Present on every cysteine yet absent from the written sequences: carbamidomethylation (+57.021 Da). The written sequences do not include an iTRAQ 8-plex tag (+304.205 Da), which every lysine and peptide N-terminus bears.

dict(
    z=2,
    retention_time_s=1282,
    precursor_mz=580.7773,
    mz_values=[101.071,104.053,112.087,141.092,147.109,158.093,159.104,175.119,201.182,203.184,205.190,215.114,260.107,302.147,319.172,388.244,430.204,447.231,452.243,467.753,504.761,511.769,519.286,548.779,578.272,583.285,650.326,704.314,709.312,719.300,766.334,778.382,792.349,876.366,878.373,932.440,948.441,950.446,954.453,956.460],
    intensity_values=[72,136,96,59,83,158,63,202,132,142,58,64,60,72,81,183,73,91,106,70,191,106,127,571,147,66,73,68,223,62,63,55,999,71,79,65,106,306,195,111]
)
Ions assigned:
| m/z | ion |
|---|---|
| 175.12 | y1 |
| 319.17 | y3 |
| 447.23 | y4 |
| 578.27 | y5 |
| 709.31 | y6 |
| 452.24 | b1 |
| 583.29 | b2 |
| 158.09 | y1-NH3 |
| 215.11 | y2-NH3 |
| 302.15 | y3-NH3 |
| 430.20 | y4-NH3 |
| 650.33 | b3-CH4SO |
| 548.78 | p-CH4SO²⁺ |
| 101.07 | Imm-Q |
| 104.05 | Imm-M |
| 112.09 | Imm-R-NH3 |
Top hit: M[Oxidation]MMQSGR (very strong, 98%)
Mods: oxidation on M1
Calculated mass: 1159.5455 Da
Precursor mass error: -4.7 ppm
Matched intensity: 39%
Bond coverage: 5 of 6

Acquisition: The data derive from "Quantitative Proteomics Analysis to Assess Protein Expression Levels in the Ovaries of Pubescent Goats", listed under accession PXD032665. Species sampled: Capra hircus. Sample details: strain: Anhui white goat; material: ovary; itraq mix: prepubertal and pubertal ovaries. The protease here was trypsin. The data come from Q Exactive HF.